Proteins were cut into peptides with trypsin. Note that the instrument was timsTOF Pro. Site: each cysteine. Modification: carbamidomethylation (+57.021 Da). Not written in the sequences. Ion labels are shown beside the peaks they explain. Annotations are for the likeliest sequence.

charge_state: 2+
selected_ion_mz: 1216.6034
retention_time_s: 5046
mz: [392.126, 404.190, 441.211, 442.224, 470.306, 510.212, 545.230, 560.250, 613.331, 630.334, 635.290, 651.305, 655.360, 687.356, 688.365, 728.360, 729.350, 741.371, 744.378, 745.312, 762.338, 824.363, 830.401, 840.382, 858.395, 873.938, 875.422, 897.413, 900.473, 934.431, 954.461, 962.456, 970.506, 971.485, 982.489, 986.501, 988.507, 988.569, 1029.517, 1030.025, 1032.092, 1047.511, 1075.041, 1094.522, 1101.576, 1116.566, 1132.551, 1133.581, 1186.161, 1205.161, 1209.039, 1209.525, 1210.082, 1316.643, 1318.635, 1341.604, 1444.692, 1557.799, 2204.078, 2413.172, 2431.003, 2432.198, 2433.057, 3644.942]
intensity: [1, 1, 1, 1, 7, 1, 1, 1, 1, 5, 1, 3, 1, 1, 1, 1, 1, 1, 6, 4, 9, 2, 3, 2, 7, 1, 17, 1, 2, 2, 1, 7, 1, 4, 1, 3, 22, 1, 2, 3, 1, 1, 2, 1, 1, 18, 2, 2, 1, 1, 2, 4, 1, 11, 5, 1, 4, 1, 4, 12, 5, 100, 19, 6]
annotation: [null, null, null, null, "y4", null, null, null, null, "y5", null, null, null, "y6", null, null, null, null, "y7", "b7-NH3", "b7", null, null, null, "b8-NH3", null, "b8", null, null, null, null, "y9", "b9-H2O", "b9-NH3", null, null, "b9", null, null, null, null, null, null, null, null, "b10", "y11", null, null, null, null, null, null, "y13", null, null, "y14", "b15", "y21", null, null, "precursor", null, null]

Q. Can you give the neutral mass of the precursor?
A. Neutral mass: 2431.192 Da; formula: (m/z − 1.00728) × 2.

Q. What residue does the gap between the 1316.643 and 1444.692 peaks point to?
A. Peak-to-peak difference 128.049; matches glutamine (Q), residue mass 128.059.

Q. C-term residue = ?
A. Residue: arginine (R).

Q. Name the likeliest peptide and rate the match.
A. DLFSNGQLIQPSGLSMGGCPVVR (99%)

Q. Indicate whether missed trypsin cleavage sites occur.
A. No, none.

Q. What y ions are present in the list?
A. y4, y5, y6, y7, y9, y11, y13, y14 and y21.

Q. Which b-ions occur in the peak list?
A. b7, b8, b9, b10 and b15.

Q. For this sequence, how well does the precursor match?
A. The m/z should be 1216.6067 in theory, so the error is -2.7 ppm.